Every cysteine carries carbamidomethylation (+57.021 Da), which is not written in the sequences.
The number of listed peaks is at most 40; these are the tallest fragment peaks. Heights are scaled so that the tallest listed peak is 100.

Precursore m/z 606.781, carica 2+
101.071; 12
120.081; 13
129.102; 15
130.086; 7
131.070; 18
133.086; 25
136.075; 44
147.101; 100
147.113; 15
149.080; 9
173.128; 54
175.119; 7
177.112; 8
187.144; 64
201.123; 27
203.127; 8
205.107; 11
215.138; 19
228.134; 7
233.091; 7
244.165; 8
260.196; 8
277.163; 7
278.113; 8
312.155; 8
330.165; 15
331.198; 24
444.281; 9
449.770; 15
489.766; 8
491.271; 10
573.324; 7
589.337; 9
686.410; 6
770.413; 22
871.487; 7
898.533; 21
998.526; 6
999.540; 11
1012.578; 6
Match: YNSYFYEVK
Conf.: 90%
Modified residues: none; Elemental formula: C59H77N11O17; Calculated monoisotopic mass: 1211.5499 Da; Intensity explained: 15%; Bonds covered: 2 of 8; Observed mass: 1211.547 Da; Stretches of unproven order: Y1-N2, S3-V8
Fragment matches: 120.081: imm(F); 129.102: y1-H2O; 130.086: y1-NH3; 136.075: imm(Y); 147.113: y1; 278.113: b2
Another precursor seems to contribute: TIQNALELPSK (2+), giving 215.138: b2; 331.198: y3; 444.281: y4; 573.324: y5; 686.410: y6; 871.487: y8

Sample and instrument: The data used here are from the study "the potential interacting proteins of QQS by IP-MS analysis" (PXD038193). This one is from Arabidopsis thaliana. Conditions of this sample: material: anthers; time: flower stage 12-15; genotype: QQS overexpression (35S:QQS-GFP); extract: anti-GFP immunoprecipitation. Enzyme used for proteolysis: trypsin. Measured on LTQ (HCD).